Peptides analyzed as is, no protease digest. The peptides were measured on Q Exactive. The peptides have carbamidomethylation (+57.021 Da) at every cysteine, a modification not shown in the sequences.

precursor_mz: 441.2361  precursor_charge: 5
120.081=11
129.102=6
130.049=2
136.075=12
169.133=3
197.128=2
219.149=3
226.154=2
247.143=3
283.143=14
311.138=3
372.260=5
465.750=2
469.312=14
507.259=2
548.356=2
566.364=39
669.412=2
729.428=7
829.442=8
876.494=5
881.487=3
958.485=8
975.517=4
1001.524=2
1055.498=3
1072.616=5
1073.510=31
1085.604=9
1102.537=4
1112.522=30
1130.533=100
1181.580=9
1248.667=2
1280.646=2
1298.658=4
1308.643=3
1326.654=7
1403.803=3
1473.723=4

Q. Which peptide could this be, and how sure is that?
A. SRGLRVCEDGPVFYPPPKK - 99%

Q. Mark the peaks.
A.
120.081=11 [imm F]
129.102=6 [y(1)-H2O]
130.049=2 [?]
136.075=12 [imm Y]
169.133=3 [PV-CO internal]
197.128=2 [PV internal]
219.149=3 [VF-CO internal]
226.154=2 [PK internal]
247.143=3 [VF internal]
283.143=14 [FY-CO internal]
311.138=3 [FY internal]
372.260=5 [y(3)]
465.750=2 [?]
469.312=14 [y(4)]
507.259=2 [PVFY internal]
548.356=2 [?]
566.364=39 [y(5)]
669.412=2 [b(6)]
729.428=7 [y(6)]
829.442=8 [b(7)]
876.494=5 [y(7)]
881.487=3 [?]
958.485=8 [b(8)]
975.517=4 [?]
1001.524=2 [?]
1055.498=3 [b(9)-H2O]
1072.616=5 [y(9)]
1073.510=31 [b(9)]
1085.604=9 [?]
1102.537=4 [a(10)]
1112.522=30 [b(10)-H2O]
1130.533=100 [b(10)]
1181.580=9 [?]
1248.667=2 [?]
1280.646=2 [?]
1298.658=4 [a(12)]
1308.643=3 [b(12)-H2O]
1326.654=7 [b(12)]
1403.803=3 [?]
1473.723=4 [b(13)]